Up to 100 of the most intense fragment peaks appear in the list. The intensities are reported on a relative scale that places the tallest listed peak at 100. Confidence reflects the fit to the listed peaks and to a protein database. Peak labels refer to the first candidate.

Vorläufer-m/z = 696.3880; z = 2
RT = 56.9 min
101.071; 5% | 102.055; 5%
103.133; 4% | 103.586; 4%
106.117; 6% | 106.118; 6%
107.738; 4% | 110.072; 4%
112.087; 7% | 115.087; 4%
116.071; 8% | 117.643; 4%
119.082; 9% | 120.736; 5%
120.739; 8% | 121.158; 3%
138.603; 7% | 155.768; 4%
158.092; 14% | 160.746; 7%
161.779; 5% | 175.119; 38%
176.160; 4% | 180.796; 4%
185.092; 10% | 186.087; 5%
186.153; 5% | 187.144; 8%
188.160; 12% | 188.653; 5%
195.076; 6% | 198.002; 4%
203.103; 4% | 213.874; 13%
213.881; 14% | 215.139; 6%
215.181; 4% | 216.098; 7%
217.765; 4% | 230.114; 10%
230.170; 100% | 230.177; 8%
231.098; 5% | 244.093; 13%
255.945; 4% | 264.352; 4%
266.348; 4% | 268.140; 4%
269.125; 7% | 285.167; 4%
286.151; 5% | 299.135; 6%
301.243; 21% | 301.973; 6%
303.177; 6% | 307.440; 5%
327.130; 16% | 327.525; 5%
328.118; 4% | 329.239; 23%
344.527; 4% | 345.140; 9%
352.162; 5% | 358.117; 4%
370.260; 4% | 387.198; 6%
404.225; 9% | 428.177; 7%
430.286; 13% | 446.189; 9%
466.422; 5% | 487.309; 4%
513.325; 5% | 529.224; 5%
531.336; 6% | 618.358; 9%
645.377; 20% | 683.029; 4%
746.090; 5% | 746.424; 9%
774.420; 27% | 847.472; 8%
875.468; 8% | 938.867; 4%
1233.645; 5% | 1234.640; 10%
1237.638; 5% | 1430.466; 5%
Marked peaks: 175.12: y1 +R; 303.18: y2 +Q; 404.23: y3 +T; 618.36: y5 +TI; 329.24: b1 +[TMT6plex]-V; 430.29: b2 +T; 531.34: b3 +T; 645.38: b4 +N; 774.42: b5 +E; 875.47: b6 +T; 158.09: y1-NH3; 285.17: y2-H2O; 286.15: y2-NH3; 387.20: y3-NH3; 513.33: b3-H2O; 301.24: a1; 746.42: a5; 847.47: a6; 327.13: int. TNE-H2O; 345.14: int. TNE; 446.19: int. TTNE; 101.07: Q immonium; 102.06: E immonium; 112.09: R-NH3 immonium; 230.17: tag ion
Suggested sequence: [TMT6plex]-VTTNETITQR (secure)
Calculated mass: 1390.7619 Da
Precursor mass error: -0.3 ppm
Matched intensity: 51%
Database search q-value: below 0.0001
Protein match: Relative of woc, isoform C (row, A0A0B4KER0)
Position in protein: 559-568
Organism: Drosophila melanogaster

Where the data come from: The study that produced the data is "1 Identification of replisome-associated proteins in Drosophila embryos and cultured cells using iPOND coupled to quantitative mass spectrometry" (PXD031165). This one is from Drosophila melanogaster. Sample details: material: whole embryos; time: 3-5 h after egg laying (post-MZT); extract: iPOND streptavidin pull-down of EdU-labelled nascent chromatin; multiplexed conditions: EdU pulse and thymidine chase replicates. The proteins were cleaved with trypsin. Fragmentation mode: HCD.